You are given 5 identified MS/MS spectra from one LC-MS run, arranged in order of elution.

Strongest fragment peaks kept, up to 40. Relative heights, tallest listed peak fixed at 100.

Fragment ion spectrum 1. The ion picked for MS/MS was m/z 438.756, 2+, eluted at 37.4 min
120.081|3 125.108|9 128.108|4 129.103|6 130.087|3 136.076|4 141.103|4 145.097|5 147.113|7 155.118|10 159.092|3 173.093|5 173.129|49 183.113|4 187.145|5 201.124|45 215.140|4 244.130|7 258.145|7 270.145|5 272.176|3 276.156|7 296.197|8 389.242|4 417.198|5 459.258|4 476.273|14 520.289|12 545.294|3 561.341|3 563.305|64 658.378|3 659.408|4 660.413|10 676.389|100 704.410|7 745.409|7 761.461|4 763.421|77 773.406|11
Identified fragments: {"129.103": "y1-H2O", "130.087": "y1-NH3", "147.113": "y1", "173.129": "a2", "183.113": "b2-H2O", "201.124": "b2", "258.145": "y2-H2O", "276.156": "y2", "296.197": "b3-H2O", "389.242": "y3", "417.198": "internal-SSLE", "476.273": "y4", "545.294": "y5-H2O", "563.305": "y5", "658.378": "y6-H2O", "676.389": "y6", "745.409": "y7-H2O", "763.421": "y7"}
Possible identities: {"LSISSLEK": "99%"}
Cleavages seen: 7 of 7

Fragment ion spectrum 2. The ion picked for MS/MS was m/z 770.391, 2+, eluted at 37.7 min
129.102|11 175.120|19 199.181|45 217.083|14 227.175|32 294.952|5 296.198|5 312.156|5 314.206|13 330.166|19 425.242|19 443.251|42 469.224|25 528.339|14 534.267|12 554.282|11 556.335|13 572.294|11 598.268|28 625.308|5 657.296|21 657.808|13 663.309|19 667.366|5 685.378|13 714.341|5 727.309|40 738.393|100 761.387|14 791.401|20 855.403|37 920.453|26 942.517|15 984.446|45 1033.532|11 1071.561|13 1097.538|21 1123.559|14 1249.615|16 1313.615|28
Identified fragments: {"175.120": "y1", "199.181": "a2", "217.083": "internal-SE", "227.175": "b2", "296.198": "b3-H2O", "312.156": "internal-LSE-H2O", "314.206": "b3", "330.166": "internal-LSE", "425.242": "b4-H2O", "443.251": "b4", "469.224": "y3", "528.339": "a5", "534.267": "y4-CH4SO", "556.335": "b5", "598.268": "y4", "663.309": "y5-CH4SO", "667.366": "b6-H2O", "685.378": "b6", "727.309": "y5", "738.393": "p-CH4SO++", "761.387": "p-H2O++", "791.401": "y6-CH4SO", "855.403": "y6", "920.453": "y7-CH4SO", "942.517": "b8", "984.446": "y7", "1033.532": "y8-CH4SO", "1071.561": "b9", "1097.538": "y8", "1249.615": "y10-CH4SO", "1313.615": "y10"}
Possible identities: {"ILSEIEKEEFM[+15.9949]R": "99%"}
Cleavages seen: 9 of 11

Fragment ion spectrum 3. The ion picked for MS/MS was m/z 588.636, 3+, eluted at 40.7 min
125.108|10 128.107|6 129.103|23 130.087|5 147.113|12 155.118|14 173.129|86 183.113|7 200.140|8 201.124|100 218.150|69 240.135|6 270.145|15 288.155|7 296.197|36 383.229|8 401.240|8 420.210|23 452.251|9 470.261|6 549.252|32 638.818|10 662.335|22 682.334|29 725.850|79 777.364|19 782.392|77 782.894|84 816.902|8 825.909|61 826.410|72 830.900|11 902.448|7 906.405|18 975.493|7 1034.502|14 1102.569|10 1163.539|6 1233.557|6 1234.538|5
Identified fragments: {"129.103": "y1-H2O", "130.087": "y1-NH3", "147.113": "y1", "173.129": "a2", "183.113": "b2-H2O", "200.140": "y2-H2O", "201.124": "b2", "218.150": "y2", "270.145": "internal-SIS-H2O", "288.155": "internal-SIS", "296.197": "b3-H2O", "383.229": "b4-H2O", "401.240": "b4", "420.210": "y4", "470.261": "b5-H2O", "549.252": "y5", "638.818": "y11++", "662.335": "y6", "682.334": "y12++", "725.850": "y13++", "777.364": "y7", "782.392": "y14++", "782.894": "y14++ isotope", "816.902": "y15-H2O++", "825.909": "y15++", "826.410": "y15++ isotope", "906.405": "y8", "1034.502": "y9", "1102.569": "b10", "1163.539": "y10"}
Possible identities: {"LSISSLEKEDIESDAK": "99%"}
Cleavages seen: 14 of 15

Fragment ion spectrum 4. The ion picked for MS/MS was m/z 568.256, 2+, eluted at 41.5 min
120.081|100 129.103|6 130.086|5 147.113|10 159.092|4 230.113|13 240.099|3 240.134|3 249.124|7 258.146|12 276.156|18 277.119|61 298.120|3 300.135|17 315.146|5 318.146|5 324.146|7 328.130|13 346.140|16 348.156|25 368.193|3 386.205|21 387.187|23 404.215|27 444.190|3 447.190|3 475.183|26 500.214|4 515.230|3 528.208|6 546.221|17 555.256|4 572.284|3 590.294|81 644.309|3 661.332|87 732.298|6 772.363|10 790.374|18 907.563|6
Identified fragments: {"120.081": "immonium F", "129.103": "y1-H2O", "130.086": "y1-NH3", "147.113": "y1", "159.092": "immonium W", "249.124": "internal-FE-CO", "258.146": "y2-H2O", "276.156": "y2", "277.119": "internal-FE", "315.146": "internal-WQ", "318.146": "a3", "328.130": "b3-H2O", "346.140": "b3", "348.156": "internal-FEA", "386.205": "y3-H2O", "387.187": "y3-NH3", "404.215": "y3", "444.190": "internal-WQE", "447.190": "a4", "475.183": "b4", "515.230": "internal-EAWQ", "528.208": "b5-H2O", "546.221": "b5", "572.284": "y4-H2O", "590.294": "y4", "644.309": "y5-NH3", "661.332": "y5", "732.298": "b6", "772.363": "y6-H2O", "790.374": "y6"}
Possible identities: {"[-17.0265]-QSFEAWQEK": "99%"}
Cleavages seen: 6 of 8

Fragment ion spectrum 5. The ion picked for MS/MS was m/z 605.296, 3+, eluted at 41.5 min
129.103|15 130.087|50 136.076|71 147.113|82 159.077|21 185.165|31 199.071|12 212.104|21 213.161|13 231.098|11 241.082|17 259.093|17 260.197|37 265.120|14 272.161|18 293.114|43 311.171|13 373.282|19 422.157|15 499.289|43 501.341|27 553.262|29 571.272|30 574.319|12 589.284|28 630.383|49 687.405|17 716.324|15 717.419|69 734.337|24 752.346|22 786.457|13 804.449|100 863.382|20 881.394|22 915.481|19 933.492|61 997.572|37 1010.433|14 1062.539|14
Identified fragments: {"129.103": "y1-H2O", "130.087": "y1-NH3", "136.076": "immonium Y", "147.113": "y1", "159.077": "b2", "231.098": "internal-TE", "241.082": "internal-EE-H2O", "259.093": "internal-EE", "260.197": "y2", "265.120": "internal-EY-CO", "272.161": "b3", "293.114": "internal-EY", "373.282": "y3", "422.157": "internal-EYE", "501.341": "y4", "571.272": "b6-H2O", "589.284": "b6", "630.383": "y5", "717.419": "y6", "734.337": "b7-H2O", "752.346": "b7", "804.449": "y7", "863.382": "b8-H2O", "881.394": "b8", "915.481": "y8-H2O", "933.492": "y8", "1010.433": "b9", "1062.539": "y9"}
Possible identities: {"TGLSTEYEESSEQLIK": "99%"}
Cleavages seen: 12 of 15

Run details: Sample species: Homo sapiens. Digested with trypsin. Fragmentation technique: HCD.